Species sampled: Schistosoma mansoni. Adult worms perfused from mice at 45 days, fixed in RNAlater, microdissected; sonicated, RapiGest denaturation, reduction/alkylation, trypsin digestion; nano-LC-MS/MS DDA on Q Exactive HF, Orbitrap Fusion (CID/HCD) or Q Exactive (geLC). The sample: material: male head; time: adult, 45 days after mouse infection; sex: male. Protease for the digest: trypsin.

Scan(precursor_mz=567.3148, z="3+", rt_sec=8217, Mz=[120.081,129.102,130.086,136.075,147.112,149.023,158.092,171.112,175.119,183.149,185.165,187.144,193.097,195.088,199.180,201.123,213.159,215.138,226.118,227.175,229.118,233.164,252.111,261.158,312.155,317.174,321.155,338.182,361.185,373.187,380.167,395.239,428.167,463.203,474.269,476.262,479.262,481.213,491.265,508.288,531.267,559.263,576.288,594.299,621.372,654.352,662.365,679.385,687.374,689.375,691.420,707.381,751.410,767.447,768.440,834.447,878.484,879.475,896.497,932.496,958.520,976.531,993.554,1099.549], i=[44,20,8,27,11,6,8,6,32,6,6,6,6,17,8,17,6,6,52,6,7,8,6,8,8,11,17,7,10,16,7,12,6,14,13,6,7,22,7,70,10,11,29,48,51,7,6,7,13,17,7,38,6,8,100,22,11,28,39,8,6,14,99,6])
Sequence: GHGQTLLPQFLGLYR
Match confidence: 0.99
PTMs: none | Elemental formula: C79H122N22O20 | Explained intensity: 76% | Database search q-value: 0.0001 | Neutral mass: 1698.923 Da | Residues the ladder does not order: G1-H2, G12-L13
Marked peaks: immonium F = 120.081 | immonium Y = 136.075 | y1-NH3 = 158.092 | internal-LG = 171.112 | y1 = 175.119 | internal-TL-CO = 187.144 | b2 = 195.088 | internal-LL-CO = 199.180 | internal-TL = 215.138 | internal-PQ = 226.118 | internal-LL = 227.175 | internal-FL-CO = 233.164 | b3 = 252.111 | internal-FL = 261.158 | y2-NH3 = 321.155 | y2 = 338.182 | internal-PQF = 373.187 | b4 = 380.167 | b5-H2O = 463.203 | b5 = 481.213 | y4-NH3 = 491.265 | y4 = 508.288 | b6-H2O = 576.288 | b6 = 594.299 | y5 = 621.372 | a7 = 679.385 | b7-H2O = 689.375 | b7 = 707.381 | y6-NH3 = 751.410 | y6 = 768.440 | y7-NH3 = 879.475 | y7 = 896.497 | b9 = 932.496 | y8-NH3 = 976.531 | y8 = 993.554